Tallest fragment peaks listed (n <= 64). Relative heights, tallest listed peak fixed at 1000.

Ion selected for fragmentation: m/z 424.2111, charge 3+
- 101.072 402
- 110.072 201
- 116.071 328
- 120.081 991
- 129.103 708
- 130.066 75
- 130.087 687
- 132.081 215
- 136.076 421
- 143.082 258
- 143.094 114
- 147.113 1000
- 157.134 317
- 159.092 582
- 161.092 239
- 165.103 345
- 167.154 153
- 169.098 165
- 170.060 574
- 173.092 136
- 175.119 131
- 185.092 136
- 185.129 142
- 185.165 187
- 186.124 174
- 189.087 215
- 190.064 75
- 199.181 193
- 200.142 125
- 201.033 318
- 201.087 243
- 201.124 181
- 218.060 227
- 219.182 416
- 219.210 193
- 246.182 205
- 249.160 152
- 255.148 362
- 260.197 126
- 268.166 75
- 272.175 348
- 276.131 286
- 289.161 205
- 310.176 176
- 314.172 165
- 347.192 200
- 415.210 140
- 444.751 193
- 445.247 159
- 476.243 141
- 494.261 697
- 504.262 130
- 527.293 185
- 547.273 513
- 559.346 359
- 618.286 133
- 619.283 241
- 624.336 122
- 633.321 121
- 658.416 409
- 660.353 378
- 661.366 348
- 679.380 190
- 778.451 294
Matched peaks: y1 +K (147.113), y2 +Y (310.176), y4 +PS (494.261), y5 +K[Carbamidomethyl] (679.380), y6 +V (778.451), y8^2+ +FQ (527.293), b2 +GC[Carbamidomethyl] (218.060), y1-18 (129.103), y1-17 (130.087), y4-18 (476.243), y5-18 (661.366), y7-18^2+ (444.751), y7-17^2+ (445.247), a2 (190.064), immonium Q (101.072), immonium F (120.081), immonium Y (136.076)
Shortlist: {"GC[Carbamidomethyl]FQVK[Carbamidomethyl]PSYK": 0.90}
Molecular formula: C57H87N15O16S | Calculated monoisotopic mass: 1269.6176 Da | Intensity explained: 38% | Bond coverage: 6 of 9 | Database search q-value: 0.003 | From protein: Stretchin-Mlck, isoform R (Strn-Mlck, A1ZA73) | Residues: 590-599 | Protein's organism: Drosophila melanogaster | Precursor neutral mass: 1269.611 Da

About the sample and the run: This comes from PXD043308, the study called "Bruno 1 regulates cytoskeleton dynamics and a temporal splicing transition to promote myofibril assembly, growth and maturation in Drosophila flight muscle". Sampled organism(s): Drosophila melanogaster. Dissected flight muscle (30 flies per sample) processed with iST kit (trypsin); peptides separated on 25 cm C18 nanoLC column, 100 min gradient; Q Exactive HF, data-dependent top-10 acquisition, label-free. Sample conditions: material: flight muscle. Enzyme used for proteolysis: trypsin. The instrument was Q Exactive HF, and the fragmentation method was HCD.